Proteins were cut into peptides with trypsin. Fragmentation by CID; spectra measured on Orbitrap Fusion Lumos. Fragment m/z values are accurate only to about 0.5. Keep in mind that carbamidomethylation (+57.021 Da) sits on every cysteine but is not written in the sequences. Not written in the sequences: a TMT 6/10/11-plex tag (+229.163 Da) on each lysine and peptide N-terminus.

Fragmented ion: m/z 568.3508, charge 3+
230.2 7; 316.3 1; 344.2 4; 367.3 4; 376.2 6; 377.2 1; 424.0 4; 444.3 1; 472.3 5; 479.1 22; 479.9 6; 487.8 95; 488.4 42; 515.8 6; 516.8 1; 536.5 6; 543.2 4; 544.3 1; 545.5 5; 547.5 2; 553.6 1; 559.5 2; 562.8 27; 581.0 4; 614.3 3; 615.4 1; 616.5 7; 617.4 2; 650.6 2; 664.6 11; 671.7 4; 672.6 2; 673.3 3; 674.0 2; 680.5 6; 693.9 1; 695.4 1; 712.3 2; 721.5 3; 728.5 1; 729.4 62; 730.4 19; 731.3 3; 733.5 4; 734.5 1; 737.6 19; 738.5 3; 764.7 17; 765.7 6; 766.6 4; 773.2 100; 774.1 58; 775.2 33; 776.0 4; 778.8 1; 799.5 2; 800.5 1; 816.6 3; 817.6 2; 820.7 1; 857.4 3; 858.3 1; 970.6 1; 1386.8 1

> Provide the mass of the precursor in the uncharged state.
The expression (m/z − 1.00728) × 3 evaluates to 1702.031 Da.

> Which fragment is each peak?
376.2 = y1+ +K, 733.5 = y2+ +K, 367.3 = y2++, 424.0 = y3++ +I, 487.8 = y4++ +Q, 545.5 = y5++ +D, 581.0 = y6++ +A, 616.5 = y7++ +A, 680.5 = y8++ +Q, 344.2 = b1+ +N, 472.3 = b2+ +Q, 543.2 = b3+ +A, 614.3 = b4+ +A, 729.4 = b5+ +D, 857.4 = b6+ +Q, 664.6 = b8++ +IK, 536.5 = y5-H2O++, 479.1 = y4-H2O++ or y4-NH3++, 377.2 = y1+ isotope, 544.3 = b3+ isotope, 615.4 = b4+ isotope, 730.4 = b5+ isotope, 734.5 = y2+ isotope, 858.3 = b6+ isotope

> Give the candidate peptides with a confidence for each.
{"NQAADQIKK": 0.99}

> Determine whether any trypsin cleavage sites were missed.
The enzyme failed to cut after K8, giving a count of 1.

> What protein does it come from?
Succinate--CoA ligase [GDP-forming] subunit beta, mitochondrial (Suclg2, A0A8I6AHY6), residues 229 to 237.